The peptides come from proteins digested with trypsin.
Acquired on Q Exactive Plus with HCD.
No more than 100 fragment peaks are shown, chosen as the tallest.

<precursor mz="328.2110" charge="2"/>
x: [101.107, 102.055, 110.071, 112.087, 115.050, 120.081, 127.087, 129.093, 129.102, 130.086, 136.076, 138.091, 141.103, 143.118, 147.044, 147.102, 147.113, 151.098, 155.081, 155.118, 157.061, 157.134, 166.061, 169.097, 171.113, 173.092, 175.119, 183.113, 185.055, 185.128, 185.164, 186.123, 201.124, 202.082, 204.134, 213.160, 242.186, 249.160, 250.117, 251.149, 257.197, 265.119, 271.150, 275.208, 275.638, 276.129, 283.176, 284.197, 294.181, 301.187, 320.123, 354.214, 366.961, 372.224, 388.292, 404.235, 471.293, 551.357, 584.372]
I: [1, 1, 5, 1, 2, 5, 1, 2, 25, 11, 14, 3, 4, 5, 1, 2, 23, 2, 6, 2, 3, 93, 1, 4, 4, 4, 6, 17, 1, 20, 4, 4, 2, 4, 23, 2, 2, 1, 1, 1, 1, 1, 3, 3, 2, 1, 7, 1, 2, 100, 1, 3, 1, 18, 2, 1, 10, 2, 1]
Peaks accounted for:
147.113 y1
204.134 y2
301.187 y3
372.224 y4
471.293 y5
584.372 y6
185.128 b2
284.197 b3
129.102 y1-18
130.086 y1-17
186.123 y2-18
283.176 y3-18
354.214 y4-18
157.134 a2
127.087 int PG-28
141.103 int AP-28
143.118 int VA-28
155.081 int PG
169.097 int AP
171.113 int VA
185.164 int LV-28
213.160 int LV
101.107 immonium K
Putative peptide: ALVAPGK
Probability correct: 99%
Modified residues: none | Molecular formula: C30H54N8O8 | Calculated monoisotopic mass: 654.4065 Da | Error: +1.5 ppm | Matched intensity: 78% | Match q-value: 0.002 | Precursor neutral mass: 654.407 Da | Order taken from the database: none